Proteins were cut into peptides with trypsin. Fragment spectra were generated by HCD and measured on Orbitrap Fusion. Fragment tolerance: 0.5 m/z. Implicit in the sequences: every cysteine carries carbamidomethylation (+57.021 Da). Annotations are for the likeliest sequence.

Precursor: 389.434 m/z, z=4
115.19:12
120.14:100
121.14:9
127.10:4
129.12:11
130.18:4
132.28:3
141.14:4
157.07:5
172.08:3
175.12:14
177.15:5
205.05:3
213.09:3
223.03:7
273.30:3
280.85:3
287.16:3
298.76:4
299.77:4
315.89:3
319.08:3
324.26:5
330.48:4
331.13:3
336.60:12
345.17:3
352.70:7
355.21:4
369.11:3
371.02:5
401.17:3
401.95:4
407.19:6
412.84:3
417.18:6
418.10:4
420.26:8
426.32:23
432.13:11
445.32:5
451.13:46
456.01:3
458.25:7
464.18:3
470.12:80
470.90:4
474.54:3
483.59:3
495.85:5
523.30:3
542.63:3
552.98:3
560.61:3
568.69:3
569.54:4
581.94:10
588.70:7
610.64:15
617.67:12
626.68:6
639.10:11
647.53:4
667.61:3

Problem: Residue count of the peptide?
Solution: It has 16 residues.

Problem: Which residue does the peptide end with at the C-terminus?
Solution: R (arginine).

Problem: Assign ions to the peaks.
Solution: 120.14 is imm. F; 470.12 is y15^3; 451.13 is y14^3; 426.32 is y8^2 or b9^2; 175.12 is y1; 336.60 is y9^3; 432.13 is y13^3; 177.15 is a2; 205.05 is b2; 319.08 is b4

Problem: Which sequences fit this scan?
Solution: {"FGGGGGDRFGGGSRDR": "very high, 99%"}

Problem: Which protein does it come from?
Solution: Putative transcriptional regulator, cold shock protein (TK0001_2794, A0A1P8QSU0), residues 176 to 191.

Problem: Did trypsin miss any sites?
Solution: The peptide has 2, after R8 and R14.

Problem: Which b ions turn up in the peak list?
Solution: b2 and b4.